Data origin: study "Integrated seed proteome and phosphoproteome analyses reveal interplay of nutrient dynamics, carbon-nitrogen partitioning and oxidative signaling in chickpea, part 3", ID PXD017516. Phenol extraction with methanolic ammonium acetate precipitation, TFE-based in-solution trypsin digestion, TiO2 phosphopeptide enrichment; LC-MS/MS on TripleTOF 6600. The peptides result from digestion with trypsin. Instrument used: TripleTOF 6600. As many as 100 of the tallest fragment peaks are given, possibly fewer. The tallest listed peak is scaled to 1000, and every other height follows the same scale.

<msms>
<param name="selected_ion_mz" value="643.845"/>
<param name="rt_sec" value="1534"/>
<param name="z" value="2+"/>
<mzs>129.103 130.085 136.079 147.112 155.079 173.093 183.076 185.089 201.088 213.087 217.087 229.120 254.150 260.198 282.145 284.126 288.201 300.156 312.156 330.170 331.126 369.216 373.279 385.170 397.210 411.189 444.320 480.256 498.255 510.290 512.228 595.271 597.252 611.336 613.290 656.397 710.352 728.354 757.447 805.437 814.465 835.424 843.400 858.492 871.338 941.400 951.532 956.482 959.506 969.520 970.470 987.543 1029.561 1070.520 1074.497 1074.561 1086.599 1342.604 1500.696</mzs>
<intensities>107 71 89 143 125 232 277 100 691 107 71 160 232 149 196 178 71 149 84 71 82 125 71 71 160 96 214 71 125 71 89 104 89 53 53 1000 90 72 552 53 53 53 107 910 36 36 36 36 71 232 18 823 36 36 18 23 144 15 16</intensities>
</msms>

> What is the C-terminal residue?
K, that is, lysine.

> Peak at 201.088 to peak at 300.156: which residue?
A residue mass of 99.068, that of valine (V), matches the observed gap of 99.068.

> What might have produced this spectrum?
EAVETTPDAILK
Conf.: near certain, 99%
Close rivals: none in contention

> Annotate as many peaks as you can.
656.397 y6
858.492 y8
987.543 y9
201.088 b2
757.447 y7
183.076 b2-H2O
173.093 a2
969.520 y9-H2O
444.320 y4
282.145 b3-H2O
284.126 internal PDA
229.120 internal VE
397.210 internal PDAI
300.156 b3
260.198 y2
1086.599 y10
147.112 y1
129.103 y1-H2O
213.087 internal PD
411.189 b4-H2O
512.228 b5-H2O
312.156 internal VET-H2O
728.354 b7
130.085 y1-NH3
330.170 internal VET
373.279 y3
385.170 internal TPDA
510.290 internal PDAIL
613.290 b6-H2O

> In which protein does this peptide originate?
LOW QUALITY PROTEIN: eukaryotic translation initiation factor (LOC101492356, A0A1S2YP56), residues 84 to 95.

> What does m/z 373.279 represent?
Assignment for m/z 373.279: y3, i.e. the last 3 residues (ILK), charge 1+.